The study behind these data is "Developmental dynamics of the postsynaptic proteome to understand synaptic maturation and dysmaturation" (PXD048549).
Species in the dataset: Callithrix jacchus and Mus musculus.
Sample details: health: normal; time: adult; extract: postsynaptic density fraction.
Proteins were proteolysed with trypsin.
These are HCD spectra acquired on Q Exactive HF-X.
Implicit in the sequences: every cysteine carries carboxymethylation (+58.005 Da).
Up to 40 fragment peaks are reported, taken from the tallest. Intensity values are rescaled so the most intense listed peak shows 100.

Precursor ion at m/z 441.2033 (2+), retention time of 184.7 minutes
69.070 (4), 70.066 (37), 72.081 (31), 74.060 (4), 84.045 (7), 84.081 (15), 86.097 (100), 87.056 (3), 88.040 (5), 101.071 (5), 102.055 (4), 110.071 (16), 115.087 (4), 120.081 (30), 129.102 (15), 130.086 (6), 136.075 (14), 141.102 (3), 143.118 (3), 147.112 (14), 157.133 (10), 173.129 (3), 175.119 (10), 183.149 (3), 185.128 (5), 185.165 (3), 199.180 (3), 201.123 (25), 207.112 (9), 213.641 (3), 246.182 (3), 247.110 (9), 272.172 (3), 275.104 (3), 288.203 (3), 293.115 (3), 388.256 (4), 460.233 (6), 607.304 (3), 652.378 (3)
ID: LCFPMGR [moderate, 75%] / EYEIDGR [very low, 5%]
The evidence is split between these peptides.
Peak assignments (best match):
69.070 4 ?
70.066 37 P immonium
72.081 31 ?
74.060 4 ?
84.045 7 ?
84.081 15 ?
86.097 100 L/I immonium
87.056 3 ?
88.040 5 ?
101.071 5 ?
102.055 4 ?
110.071 16 ?
115.087 4 ?
120.081 30 F immonium
129.102 15 ?
130.086 6 ?
136.075 14 ?
141.102 3 ?
143.118 3 ?
147.112 14 ?
157.133 10 ?
173.129 3 ?
175.119 10 y1
183.149 3 ?
185.128 5 ?
185.165 3 ?
199.180 3 ?
201.123 25 ?
207.112 9 ?
213.641 3 ?
246.182 3 ?
247.110 9 a2
272.172 3 ?
275.104 3 b2
288.203 3 ?
293.115 3 ?
388.256 4 ?
460.233 6 y4
607.304 3 y5
652.378 3 ?